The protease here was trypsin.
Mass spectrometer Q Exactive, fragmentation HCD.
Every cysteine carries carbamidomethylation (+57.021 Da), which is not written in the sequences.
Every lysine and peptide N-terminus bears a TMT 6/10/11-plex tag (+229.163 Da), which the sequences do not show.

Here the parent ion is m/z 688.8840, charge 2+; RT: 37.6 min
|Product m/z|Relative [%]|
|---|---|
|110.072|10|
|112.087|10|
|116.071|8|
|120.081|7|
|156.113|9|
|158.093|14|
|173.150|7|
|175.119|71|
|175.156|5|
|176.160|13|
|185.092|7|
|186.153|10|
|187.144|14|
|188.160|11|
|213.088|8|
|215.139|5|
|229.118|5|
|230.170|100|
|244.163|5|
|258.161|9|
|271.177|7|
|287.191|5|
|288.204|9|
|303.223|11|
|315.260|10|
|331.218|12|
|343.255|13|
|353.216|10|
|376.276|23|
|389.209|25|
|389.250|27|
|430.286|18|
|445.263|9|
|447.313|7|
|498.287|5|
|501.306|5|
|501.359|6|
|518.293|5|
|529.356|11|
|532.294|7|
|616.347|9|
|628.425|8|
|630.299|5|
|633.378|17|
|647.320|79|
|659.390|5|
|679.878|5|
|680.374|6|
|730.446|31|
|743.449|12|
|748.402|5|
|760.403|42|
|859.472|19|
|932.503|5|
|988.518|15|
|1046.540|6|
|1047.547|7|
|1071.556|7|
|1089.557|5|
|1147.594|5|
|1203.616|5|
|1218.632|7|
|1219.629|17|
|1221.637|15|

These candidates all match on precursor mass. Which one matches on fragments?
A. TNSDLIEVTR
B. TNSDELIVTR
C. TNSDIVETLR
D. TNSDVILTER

C; TNSDIVETLR. The b and y ions that match come to 9 for A, 8 for B, 15 for C and 10 for D.

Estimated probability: 99%
Peaks accounted for:
| m/z | ion |
|---|---|
| 112.09 | immonium R-NH3 |
| 158.09 | y1-NH3 |
| 175.12 | y1 |
| 187.14 | int. TL-CO |
| 215.14 | int. TL |
| 229.12 | int. DI |
| 230.17 | tag ion |
| 271.18 | y2-NH3 |
| 288.20 | y2 |
| 303.22 | a1 |
| 331.22 | b1 |
| 389.25 | y3 |
| 445.26 | b2 |
| 518.29 | y4 |
| 532.29 | b3 |
| 630.30 | b4-NH3 |
| 647.32 | b4 |
| 679.88 | precursor-H2O(2+) |
| 680.37 | precursor-NH3(2+) |
| 730.45 | y6 |
| 760.40 | b5 |
| 859.47 | b6 |
| 932.50 | y8 |
| 988.52 | b7 |
| 1046.54 | y9 |
| 1047.55 | y9 M+1 |
| 1071.56 | b8-H2O |
| 1089.56 | b8 |
Likely interfering peptide: LSVVDQEK (2+, m/z 688.41): y1 376.28, b2 430.29, b3 529.36, b4 628.43, y3 633.38, b5 743.45, y4 748.40